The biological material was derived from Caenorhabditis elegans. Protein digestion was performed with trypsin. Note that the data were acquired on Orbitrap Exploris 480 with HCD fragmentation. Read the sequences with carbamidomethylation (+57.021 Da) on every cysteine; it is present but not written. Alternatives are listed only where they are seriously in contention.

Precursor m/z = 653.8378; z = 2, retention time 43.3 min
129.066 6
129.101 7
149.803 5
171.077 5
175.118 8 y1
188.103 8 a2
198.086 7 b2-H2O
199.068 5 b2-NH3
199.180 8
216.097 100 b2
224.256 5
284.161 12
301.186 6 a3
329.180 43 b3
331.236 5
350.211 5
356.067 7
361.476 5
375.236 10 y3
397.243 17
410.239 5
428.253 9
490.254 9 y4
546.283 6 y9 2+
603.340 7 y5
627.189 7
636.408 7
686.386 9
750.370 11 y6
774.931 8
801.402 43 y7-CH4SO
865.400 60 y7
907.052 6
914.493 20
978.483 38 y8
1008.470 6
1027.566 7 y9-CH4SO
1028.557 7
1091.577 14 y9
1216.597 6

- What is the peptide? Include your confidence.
  #1 TNLIDM(+15.99)IDVTR [confident, 99%]